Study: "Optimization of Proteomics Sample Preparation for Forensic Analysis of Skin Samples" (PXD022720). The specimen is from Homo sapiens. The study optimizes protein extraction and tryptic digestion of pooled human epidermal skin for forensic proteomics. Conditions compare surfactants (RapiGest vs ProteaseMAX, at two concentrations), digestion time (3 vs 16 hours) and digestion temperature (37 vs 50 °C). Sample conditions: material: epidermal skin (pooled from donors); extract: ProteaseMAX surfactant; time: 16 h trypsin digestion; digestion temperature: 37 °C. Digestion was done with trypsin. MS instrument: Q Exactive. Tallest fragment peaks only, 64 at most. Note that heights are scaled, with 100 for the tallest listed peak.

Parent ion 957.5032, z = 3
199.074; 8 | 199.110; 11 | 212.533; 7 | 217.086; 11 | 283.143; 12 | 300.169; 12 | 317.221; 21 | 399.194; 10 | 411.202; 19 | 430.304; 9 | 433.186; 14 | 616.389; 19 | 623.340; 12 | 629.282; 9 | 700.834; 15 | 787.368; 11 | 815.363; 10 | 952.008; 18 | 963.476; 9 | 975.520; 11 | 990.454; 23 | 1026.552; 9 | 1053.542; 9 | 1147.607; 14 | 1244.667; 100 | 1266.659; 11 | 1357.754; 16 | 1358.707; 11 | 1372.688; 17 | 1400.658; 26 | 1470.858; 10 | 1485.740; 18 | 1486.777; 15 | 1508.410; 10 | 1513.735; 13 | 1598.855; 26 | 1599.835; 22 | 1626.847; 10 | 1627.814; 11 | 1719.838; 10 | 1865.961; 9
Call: DTGTYGFLLPANQIIPTAEETWLGLK with a sodium ion in place of a proton (+21.982 Da) (unlocalised)
How sure: weak
Observed mass: 2869.488 Da
Matched peaks:
199.110,internal PT
283.143,internal PAN
317.221,y3
411.202,internal PANQ
430.304,y4
616.389,y5
629.282,internal PTAEET
975.520,y8
990.454,b9
1147.607,y10
1244.667,y11
1357.754,y12
1358.707,y25-NH3^2
1400.658,b13
1485.740,a14
1513.735,b14
1626.847,b15